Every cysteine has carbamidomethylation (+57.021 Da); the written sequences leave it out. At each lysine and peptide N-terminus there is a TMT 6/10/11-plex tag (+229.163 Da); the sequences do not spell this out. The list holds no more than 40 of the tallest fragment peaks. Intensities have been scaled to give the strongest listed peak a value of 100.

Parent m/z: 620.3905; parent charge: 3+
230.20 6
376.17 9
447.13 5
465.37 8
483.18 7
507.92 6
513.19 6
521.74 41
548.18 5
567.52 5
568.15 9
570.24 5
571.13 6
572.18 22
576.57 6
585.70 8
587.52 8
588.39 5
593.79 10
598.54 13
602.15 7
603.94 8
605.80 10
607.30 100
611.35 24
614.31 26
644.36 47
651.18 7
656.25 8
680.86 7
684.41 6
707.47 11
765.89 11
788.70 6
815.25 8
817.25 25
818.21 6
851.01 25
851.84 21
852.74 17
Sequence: VQDKLPTATAK - 99%
Formula: C75[13C]12H150N17[15N]3O23
Precursor error: +0.0 ppm
Explained intensity: 37%
Cleavages seen: 7 of 10
Source protein: A-type potassium channel modulatory protein DPP6 (Dpp6, Q9Z218)
Position in protein: 788-798
Precursor neutral mass: 1858.150 Da
Assigned peaks:
230.20 6 unknown
376.17 9 y(1)
447.13 5 y(2)
465.37 8 unknown
483.18 7 unknown
507.92 6 unknown
513.19 6 unknown
521.74 41 b(5) 2+
548.18 5 y(3)
567.52 5 unknown
568.15 9 unknown
570.24 5 b(6) 2+
571.13 6 unknown
572.18 22 b(3)
576.57 6 unknown
585.70 8 unknown
587.52 8 unknown
588.39 5 unknown
593.79 10 unknown
598.54 13 unknown
602.15 7 unknown
603.94 8 unknown
605.80 10 unknown
607.30 100 unknown
611.35 24 unknown
614.31 26 prec-H2O 3+
644.36 47 y(8) 2+
651.18 7 unknown
656.25 8 b(8) 2+
680.86 7 unknown
684.41 6 unknown
707.47 11 unknown
765.89 11 y(10) 2+
788.70 6 unknown
815.25 8 unknown
817.25 25 y(6)
818.21 6 y(6) iso1
851.01 25 unknown
851.84 21 unknown
852.74 17 unknown

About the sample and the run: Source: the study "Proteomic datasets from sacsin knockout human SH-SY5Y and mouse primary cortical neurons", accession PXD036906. Sample organism: Mus musculus. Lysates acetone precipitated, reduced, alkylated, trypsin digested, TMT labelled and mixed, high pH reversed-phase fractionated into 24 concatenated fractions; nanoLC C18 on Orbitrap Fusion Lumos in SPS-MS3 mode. The peptides result from digestion with trypsin. Fragment ions were generated by CID. Fragments were measured at unit resolution, so match them within 0.5 m/z.